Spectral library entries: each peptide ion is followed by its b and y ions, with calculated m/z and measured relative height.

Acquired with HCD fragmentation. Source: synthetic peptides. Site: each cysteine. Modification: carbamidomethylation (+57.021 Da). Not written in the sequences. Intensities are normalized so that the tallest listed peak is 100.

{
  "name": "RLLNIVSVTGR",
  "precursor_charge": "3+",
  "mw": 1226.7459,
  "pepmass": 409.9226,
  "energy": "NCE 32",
  "x": [175.119,232.140,249.163,270.192,333.188,383.277,432.257,497.319,519.289,610.404,618.357,709.472],
  "ab": [16.0,2.0,1.0,7.0,17.0,6.0,11.0,74.0,100.0,48.0,15.0,3.0],
  "ann": ["y1","y2","b4++","b2","y3","b3","y4","b4","y5","b5","y6","b6"]
}

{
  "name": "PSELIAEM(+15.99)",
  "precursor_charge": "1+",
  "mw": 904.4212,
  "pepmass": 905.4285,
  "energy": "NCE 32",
  "x": [166.053,185.092,295.096,314.135,366.133,427.219,479.217,540.303,592.301,611.340,740.383],
  "ab": [11.0,11.0,7.0,57.0,8.0,100.0,6.0,22.0,2.0,11.0,6.0],
  "ann": ["y1","b2","y2","b3","y3","b4","y4","b5","y5","b6","b7"]
}

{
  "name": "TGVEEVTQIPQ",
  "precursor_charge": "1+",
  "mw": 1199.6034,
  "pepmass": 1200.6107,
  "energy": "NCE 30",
  "x": [244.129,258.145,387.187,516.230,615.298,716.346,844.405,957.489],
  "ab": [85.0,14.0,41.0,100.0,100.0,51.0,92.0,77.0],
  "ann": ["y2","b3","b4","b5","b6","b7","b8","b9"]
}

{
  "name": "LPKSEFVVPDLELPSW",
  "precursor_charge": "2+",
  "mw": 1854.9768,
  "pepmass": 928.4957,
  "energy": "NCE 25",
  "x": [205.097,292.129,389.182,502.266,677.866,702.382,734.408,801.451,900.519,956.472,1055.541,1354.725,1467.809],
  "ab": [4.0,9.0,100.0,9.0,3.0,1.0,2.0,6.0,22.0,11.0,2.0,3.0,12.0],
  "ann": ["y1","y2","y3","y4","b12++","b6","b13++","b7","b8","y8","y9","b12","b13"]
}

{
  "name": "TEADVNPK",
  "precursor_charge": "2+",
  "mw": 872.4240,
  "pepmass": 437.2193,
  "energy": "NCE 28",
  "x": [147.113,231.098,244.166,302.135,358.208,457.277,572.304,643.341,772.384],
  "ab": [5.0,47.0,23.0,4.0,7.0,18.0,16.0,100.0,15.0],
  "ann": ["y1","b2","y2","b3","y3","y4","y5","y6","y7"]
}

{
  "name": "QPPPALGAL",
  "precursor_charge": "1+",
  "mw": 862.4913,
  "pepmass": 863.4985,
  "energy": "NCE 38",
  "x": [132.102,203.139,226.119,323.171,373.245,444.282,541.334,604.345,638.387,732.404,735.440],
  "ab": [3.0,6.0,6.0,16.0,6.0,1.0,26.0,2.0,100.0,2.0,9.0],
  "ann": ["y1","y2","b2","b3","y4","y5","y6","b6","y7","b8","y8"]
}

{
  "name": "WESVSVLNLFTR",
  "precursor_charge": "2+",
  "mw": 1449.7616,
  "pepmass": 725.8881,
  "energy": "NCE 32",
  "x": [175.119,276.167,316.129,403.161,423.235,502.230,536.319,650.362,763.446,862.515,949.547,1048.615,1135.647,1264.690],
  "ab": [6.0,6.0,40.0,20.0,9.0,2.0,7.0,27.0,51.0,25.0,93.0,25.0,100.0,20.0],
  "ann": ["y1","y2","b2","b3","y3","b4","y4","y5","y6","y7","y8","y9","y10","y11"]
}

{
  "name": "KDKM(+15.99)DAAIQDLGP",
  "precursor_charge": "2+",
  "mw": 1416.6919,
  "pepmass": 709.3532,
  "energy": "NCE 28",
  "x": [116.071,173.092,244.129,286.176,372.224,388.684,401.203,445.226,509.255,519.260,529.262,566.769,587.792,623.311,634.286,642.346,651.822,705.324,776.361,889.445,1017.503,1132.530,1245.614,1302.636],
  "ab": [39.0,67.0,5.0,12.0,3.0,2.0,4.0,7.0,9.0,2.0,8.0,100.0,3.0,33.0,8.0,3.0,31.0,8.0,13.0,21.0,9.0,17.0,13.0,5.0],
  "ann": ["y1","y2","b2","y3","b3","b7++","y4","b8++","b9++","b4","y5","b10++","y11++","b11++","b5","y6","b12++","b6","b7","b8","b9","b10","b11","b12"]
}

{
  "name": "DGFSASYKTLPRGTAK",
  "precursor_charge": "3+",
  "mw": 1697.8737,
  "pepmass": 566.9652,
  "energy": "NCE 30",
  "x": [147.113,173.056,320.124,376.219,407.156,422.256,486.303,567.835,611.351,629.373,646.870,690.386,742.457,763.920,776.891,792.431,843.505,971.600],
  "ab": [4.0,7.0,11.0,2.0,4.0,2.0,6.0,9.0,30.0,10.0,43.0,100.0,4.0,14.0,6.0,4.0,11.0,2.0],
  "ann": ["y1","b2","b3","y4","b4","y8++","y9++","y10++","y11++","y6","y12++","y13++","y7","y14++","b15++","y15++","y8","y9"]
}